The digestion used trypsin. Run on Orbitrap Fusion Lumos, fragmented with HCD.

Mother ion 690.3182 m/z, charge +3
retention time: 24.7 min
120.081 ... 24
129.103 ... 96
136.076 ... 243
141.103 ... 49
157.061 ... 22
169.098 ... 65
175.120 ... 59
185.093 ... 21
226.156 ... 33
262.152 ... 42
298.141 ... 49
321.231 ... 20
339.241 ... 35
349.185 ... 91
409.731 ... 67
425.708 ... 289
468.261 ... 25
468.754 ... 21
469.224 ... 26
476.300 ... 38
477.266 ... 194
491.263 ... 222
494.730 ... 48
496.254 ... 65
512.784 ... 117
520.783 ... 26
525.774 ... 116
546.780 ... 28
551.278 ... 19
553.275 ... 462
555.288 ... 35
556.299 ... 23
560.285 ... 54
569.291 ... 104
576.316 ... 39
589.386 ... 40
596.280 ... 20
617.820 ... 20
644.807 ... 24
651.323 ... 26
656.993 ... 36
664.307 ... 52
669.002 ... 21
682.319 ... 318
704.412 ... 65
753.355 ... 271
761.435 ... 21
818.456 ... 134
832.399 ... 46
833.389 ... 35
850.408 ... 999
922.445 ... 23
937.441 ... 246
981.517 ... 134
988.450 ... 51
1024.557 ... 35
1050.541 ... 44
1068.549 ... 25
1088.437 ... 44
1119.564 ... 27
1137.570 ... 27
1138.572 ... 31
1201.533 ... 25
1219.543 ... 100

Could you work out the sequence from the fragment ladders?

With m/z 690.3182 and charge 3+, the precursor has a neutral mass of 2067.933 Da.

Starting from water plus a proton (19.018), the y series reads from the C-terminus:
y1 175.120: +156.102 = R
y2 262.152: +87.032 = S
y3 349.185: +87.033 = S
y4 496.254: +147.069 = F
y5 553.275: +57.021 = G
y6 682.319: +129.044 = E
y7 753.355: +71.036 = A
y8 850.408: +97.053 = P
y9 937.441: +87.033 = S
y10 1088.437: +150.996 = C(+47.98)
Beyond the last y ion, up to the whole peptide (MH+): 980.50 = a gap that this step does not resolve

In the b series, reading runs from the N-terminus and begins at a proton (1.007):
b2 226.156: +225.149 = a gap that fits K + P (order open)
b3 339.241: +113.085 = L/I
b4 476.300: +137.059 = H
b5 589.386: +113.086 = L/I
b6 704.412: +115.026 = D
b7 761.435: +57.023 = G
b8 818.456: +57.021 = G
b9 981.517: +163.061 = Y
b 1219.543: +238.026 = a gap that this step does not resolve

Partial sequence: <225.149>LHLDGGYC[Trioxidation]SPAEGFSSR. Each L may be isoleucine.

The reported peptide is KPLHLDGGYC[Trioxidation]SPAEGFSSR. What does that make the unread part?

- KP: calculated 225.148, observed 225.149
Total: 2067.932 Da calculated, 2067.933 Da from the precursor.

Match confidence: fairly high, 90%
Matched peaks: 120.081: immonium F; 136.076: immonium Y; 141.103: int PA-CO; 169.098: int PA; 175.120: y1; 185.093: int SP; 226.156: b2; 262.152: y2; 298.141: int PAE; 321.231: b3-H2O; 339.241: b3; 349.185: y3; 409.731: b8++; 425.708: y8++; 469.224: y9++; 476.300: b4; 491.263: b9++; 496.254: y4; 553.275: y5; 576.316: int PLHLD; 589.386: b5; 664.307: y6-H2O; 682.319: y6; 704.412: b6; 753.355: y7; 761.435: b7; 818.456: b8; 832.399: y8-H2O; 833.389: y8-NH3; 850.408: y8; 937.441: y9; 981.517: b9; 1088.437: y10; 1201.533: b11-H2O; 1219.543: b11